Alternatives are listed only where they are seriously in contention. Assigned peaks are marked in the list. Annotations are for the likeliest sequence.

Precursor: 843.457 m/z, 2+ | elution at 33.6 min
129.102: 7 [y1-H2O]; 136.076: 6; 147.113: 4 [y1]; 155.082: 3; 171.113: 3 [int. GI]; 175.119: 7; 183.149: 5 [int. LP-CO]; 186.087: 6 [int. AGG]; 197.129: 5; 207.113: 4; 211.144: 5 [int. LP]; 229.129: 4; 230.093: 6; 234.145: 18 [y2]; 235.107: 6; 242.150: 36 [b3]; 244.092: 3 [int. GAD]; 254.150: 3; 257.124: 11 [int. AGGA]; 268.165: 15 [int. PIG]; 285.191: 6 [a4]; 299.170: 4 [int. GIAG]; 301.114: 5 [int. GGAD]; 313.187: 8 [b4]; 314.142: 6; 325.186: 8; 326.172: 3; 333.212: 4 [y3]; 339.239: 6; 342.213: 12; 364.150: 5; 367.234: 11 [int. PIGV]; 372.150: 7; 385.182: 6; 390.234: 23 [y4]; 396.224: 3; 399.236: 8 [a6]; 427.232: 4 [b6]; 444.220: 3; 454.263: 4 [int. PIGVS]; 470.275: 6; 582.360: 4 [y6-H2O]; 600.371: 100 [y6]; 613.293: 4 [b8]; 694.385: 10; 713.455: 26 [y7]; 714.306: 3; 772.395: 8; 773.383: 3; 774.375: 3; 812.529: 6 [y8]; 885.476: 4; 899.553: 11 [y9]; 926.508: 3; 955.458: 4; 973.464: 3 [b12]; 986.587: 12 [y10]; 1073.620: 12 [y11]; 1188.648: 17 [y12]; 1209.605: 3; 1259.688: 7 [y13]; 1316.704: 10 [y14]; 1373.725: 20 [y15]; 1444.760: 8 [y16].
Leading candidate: AGIAGGADSSSVLPIGVSK
Confidence in the match: 0.99
Other candidates: nothing close
Modifications: none
Molecular formula: C72H124N20O26
Intensity explained: 74%
Order not shown by the fragments: A1-I3, P14-I15

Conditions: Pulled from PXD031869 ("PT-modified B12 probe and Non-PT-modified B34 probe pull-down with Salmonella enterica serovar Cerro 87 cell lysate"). Species sampled: Salmonella enterica subsp. enterica serovar Cerro. Pull-down of proteins from Salmonella enterica serovar Cerro 87 lysate using biotinylated DNA probes with or without phosphorothioate (PT) modification. The design compares proteins bound to the PT-modified probe (B12) with those bound to the non-PT probe (B34), which has the same sequence. Enzyme used for proteolysis: trypsin. What were the spectra measured on? Q Exactive.